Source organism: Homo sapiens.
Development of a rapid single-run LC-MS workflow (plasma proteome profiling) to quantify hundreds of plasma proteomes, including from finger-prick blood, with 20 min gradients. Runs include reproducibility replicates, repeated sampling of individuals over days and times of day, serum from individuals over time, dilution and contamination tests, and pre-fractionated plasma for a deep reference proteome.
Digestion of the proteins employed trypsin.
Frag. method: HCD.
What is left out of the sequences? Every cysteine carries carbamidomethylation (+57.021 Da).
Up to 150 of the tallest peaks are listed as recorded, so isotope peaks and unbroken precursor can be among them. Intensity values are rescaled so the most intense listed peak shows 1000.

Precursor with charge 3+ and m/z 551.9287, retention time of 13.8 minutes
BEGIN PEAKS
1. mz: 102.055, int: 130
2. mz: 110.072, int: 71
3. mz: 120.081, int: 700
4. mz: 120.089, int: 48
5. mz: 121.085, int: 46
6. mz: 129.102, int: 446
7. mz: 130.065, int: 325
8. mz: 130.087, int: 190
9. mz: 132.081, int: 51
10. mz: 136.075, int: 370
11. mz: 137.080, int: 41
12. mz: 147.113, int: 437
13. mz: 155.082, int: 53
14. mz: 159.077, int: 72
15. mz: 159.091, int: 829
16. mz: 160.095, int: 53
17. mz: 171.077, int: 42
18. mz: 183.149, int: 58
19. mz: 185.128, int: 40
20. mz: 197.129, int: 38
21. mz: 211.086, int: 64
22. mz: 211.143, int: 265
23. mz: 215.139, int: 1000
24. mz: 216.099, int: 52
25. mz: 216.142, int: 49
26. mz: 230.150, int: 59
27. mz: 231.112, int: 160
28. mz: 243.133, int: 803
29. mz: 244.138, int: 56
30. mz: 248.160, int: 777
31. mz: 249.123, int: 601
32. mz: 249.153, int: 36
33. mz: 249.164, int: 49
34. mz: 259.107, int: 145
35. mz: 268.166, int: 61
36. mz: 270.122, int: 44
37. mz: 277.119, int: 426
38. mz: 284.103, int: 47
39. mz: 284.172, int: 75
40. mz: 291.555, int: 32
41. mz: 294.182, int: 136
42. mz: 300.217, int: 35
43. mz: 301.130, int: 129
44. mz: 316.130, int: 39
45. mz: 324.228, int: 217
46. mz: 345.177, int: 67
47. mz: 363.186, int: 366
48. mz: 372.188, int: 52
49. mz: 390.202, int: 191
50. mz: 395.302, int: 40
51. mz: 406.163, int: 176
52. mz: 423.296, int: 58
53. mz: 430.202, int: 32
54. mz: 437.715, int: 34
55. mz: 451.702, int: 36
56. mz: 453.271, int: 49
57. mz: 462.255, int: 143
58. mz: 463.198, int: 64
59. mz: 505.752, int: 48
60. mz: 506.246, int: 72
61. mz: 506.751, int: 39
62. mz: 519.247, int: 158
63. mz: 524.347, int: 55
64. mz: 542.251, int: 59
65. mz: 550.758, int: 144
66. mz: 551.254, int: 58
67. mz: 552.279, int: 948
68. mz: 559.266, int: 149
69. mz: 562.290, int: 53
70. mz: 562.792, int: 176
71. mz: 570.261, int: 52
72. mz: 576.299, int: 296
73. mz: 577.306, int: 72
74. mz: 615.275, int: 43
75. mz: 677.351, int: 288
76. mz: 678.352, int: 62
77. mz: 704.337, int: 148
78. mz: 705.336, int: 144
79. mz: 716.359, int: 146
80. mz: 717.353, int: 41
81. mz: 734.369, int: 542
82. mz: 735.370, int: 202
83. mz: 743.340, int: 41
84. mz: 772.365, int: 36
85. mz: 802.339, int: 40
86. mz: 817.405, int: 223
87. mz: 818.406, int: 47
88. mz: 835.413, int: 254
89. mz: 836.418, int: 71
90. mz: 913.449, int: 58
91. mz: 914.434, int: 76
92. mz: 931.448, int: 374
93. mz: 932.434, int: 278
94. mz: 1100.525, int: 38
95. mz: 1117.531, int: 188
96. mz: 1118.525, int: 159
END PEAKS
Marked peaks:
147.113	y1
248.160	y2
363.186	y3
462.255	y4
576.299	y5
677.351	y6
734.369	y7
835.413	y8
243.133	b2
390.202	b3
519.247	b4
129.102	y1-H2O
130.087	y1-NH3
230.150	y2-H2O
345.177	y3-H2O
559.266	y5-NH3
716.359	y7-H2O
817.405	y8-H2O
931.448	y9-H2O
932.434	y9-NH3
1117.531	y10-H2O
372.188	b3-H2O
802.339	b6-NH3
215.139	a2
159.077	TG internal
216.099	NT internal
249.123	EF-CO internal
259.107	EF-H2O internal
277.119	EF internal
301.130	WN internal
316.130	EW internal
406.163	EFE internal
463.198	FEW internal
102.055	imm E
120.081	imm F
159.091	imm W
121.085	imm F M+1
160.095	imm W M+1
216.142	a2 M+1
244.138	b2 M+1
249.164	y2 M+1
577.306	y5 M+1
678.352	y6 M+1
735.370	y7 M+1
818.406	y8-H2O M+1
836.418	y8 M+1
1118.525	y10-H2O M+1
What it could be:
#1 IEFEWNTGTNVDTK | 0.99
Modified residues: none; Formula: C73H108N18O26; Matched intensity: 71%; Bonds covered: 11 of 13; Source protein: Apolipoprotein B-100 (APOB, P04114); Species: Homo sapiens; Observed mass: 1652.764 Da; Order taken from the database: I1-E2, W5-N6